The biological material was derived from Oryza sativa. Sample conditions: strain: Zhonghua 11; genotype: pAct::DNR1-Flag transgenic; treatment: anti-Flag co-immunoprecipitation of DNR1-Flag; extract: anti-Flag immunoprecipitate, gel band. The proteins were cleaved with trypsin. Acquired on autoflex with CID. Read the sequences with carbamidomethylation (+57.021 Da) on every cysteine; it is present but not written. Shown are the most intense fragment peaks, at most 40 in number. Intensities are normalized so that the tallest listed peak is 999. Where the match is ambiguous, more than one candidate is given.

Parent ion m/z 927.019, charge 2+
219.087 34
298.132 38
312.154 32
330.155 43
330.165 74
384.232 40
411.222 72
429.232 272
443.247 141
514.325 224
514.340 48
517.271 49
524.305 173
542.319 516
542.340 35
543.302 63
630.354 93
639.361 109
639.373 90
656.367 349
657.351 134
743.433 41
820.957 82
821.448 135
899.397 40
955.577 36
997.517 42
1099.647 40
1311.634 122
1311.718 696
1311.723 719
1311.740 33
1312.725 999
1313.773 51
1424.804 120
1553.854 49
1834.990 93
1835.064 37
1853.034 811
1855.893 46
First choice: LVSELPN[Deamidated]GSVLLLENVR, probability 98%
Explained intensity: 72%
Neutral mass: 1852.023 Da
Order taken from the database: L1-V2, G8-S9, E14-R17
Annotation:
  517.27 y4
  630.35 y5 +L
  743.43 y6 +L
  955.58 y8 +VL
  1099.65 y10 +GS
  1311.72 y12 +PN[Deamidated]
  656.37 y12++
  1424.80 y13 +L
  1553.85 y14 +E
  820.96 y15++ +S
  429.23 b4
  542.32 b5 +L
  639.37 b6 +P
  997.52 b10
  411.22 b4-H2O
  524.31 b5-H2O
  514.33 a5
  1853.03 precursor
  312.15 internal SEL-H2O
  330.17 internal SEL
  1312.73 y12 iso1